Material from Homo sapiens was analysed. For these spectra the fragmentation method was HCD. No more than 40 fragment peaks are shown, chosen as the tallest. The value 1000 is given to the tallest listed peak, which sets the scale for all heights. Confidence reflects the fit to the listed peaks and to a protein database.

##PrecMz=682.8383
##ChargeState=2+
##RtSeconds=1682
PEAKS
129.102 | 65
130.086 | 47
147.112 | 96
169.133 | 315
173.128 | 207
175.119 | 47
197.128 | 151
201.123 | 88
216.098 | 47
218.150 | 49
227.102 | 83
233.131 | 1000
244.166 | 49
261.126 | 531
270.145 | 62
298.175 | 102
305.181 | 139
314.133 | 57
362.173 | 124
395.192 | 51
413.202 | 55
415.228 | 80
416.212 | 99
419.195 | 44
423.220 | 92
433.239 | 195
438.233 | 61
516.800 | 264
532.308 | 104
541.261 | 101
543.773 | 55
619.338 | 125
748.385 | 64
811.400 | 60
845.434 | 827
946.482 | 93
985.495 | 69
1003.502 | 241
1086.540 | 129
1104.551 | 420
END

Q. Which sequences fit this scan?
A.
1. M[+15.9949]LTGTPESVQSAK (0.99)

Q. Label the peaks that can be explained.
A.
- y1-H2O, 129.10
- y1-NH3, 130.09
- y1, 147.11
- b2-CH4SO, 197.13
- y2-NH3, 201.12
- internal QS, 216.10
- y2, 218.15
- internal PE, 227.10
- a2, 233.13
- b2, 261.13
- b3-CH4SO, 298.18
- y3, 305.18
- internal PES, 314.13
- b3, 362.17
- internal PESV, 413.20
- y4-H2O, 415.23
- y4-NH3, 416.21
- b4, 419.20
- y8²⁺, 423.22
- y4, 433.24
- y5, 532.31
- internal PESVQ, 541.26
- y11-H2O²⁺, 543.77
- y6, 619.34
- y7, 748.39
- y8, 845.43
- y9, 946.48
- y10-H2O, 985.50
- y10, 1003.50
- y11-H2O, 1086.54
- y11, 1104.55